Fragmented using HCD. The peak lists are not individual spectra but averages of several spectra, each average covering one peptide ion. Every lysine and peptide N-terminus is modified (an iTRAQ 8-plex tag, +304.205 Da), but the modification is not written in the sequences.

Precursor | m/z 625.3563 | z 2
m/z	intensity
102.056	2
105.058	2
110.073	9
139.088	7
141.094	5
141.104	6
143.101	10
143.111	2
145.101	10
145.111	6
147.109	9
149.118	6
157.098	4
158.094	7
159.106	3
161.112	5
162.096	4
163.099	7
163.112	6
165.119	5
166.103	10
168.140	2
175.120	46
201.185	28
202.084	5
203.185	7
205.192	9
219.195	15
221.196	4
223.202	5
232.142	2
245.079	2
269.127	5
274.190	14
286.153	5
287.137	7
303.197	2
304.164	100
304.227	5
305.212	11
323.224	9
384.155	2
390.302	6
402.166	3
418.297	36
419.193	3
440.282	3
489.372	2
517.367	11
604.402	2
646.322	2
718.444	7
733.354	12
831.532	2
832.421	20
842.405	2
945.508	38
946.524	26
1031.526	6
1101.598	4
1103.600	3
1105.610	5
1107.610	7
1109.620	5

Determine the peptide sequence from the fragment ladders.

The 2+ precursor at m/z 625.3563 corresponds to a neutral mass of 1248.698 Da.

The y ladder begins at 19.018 (water plus a proton) and is read from the C-terminus:
y1 175.120: +156.102 = R
y2 304.164: +129.044 = E
y3 419.193: +115.029 = D
y5 646.322: +227.129 = possibly A + R, or L/I + N, or Q + V
y6 733.354: +87.032 = S
y7 832.421: +99.067 = V
Beyond the last y ion, up to the whole peptide (MH+): 417.28 = L/I with the terminal +304.21

b-ion ladder, read starting at the N-terminus, from a single proton (1.007):
b1 418.297: +417.290 = L/I with the terminal +304.21
b2 517.367: +99.070 = V
b3 604.402: +87.035 = S
b4 718.444: +114.042 = N
b5 831.532: +113.088 = L/I
From the final b ion to the whole peptide (MH+ minus water): 400.16 = a stretch that the mass alone does not identify

Result: LVSNIDER, 1248.698 Da (calculated). The masses do not tell L from I, so that choice is not read from the ladders.

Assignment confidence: 99%
Peak assignments:
| m/z | ion |
|---|---|
| 175.120 | y1 |
| 304.164 | y2 |
| 419.193 | y3 |
| 646.322 | y5 |
| 733.354 | y6 |
| 832.421 | y7 |
| 418.297 | b1 |
| 517.367 | b2 |
| 604.402 | b3 |
| 718.444 | b4 |
| 831.532 | b5 |
| 158.094 | y1-NH3 |
| 286.153 | y2-H2O |
| 287.137 | y2-NH3 |
| 402.166 | y3-NH3 |
| 390.302 | a1 |
| 489.372 | a2 |
| 202.084 | int. SN |
| 245.079 | int. DE |
| 102.056 | imm E |
| 305.212 | whole tag |